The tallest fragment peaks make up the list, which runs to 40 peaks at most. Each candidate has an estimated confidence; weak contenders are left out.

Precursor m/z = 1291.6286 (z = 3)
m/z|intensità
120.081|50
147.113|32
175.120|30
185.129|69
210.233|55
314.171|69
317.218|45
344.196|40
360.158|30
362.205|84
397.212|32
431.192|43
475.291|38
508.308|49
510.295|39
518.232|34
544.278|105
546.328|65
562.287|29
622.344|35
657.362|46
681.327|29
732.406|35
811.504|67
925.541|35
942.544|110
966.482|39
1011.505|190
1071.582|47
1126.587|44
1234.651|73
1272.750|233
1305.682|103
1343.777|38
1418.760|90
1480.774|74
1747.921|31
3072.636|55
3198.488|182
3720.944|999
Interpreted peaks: 175.120: y(1); 622.344: y(5); 1011.505: y(8); 3198.488: y(29); 185.129: b(2); 314.171: b(3); 562.287: b(5); 544.278: b(5)-H2O; 657.362: b(6)-H2O; 681.327: internal PAYSYV; 120.081: immonium F
Rank 1: LAEFTIPAYSYVSVVELSNYLASGDGDPYENPHVR
Match confidence: low
Also possible: none in contention

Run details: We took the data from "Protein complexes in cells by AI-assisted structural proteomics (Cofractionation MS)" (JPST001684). Origin (species): Bacillus subtilis subsp. subtilis str. 168. Digestion was done with trypsin. Spectra from Q Exactive.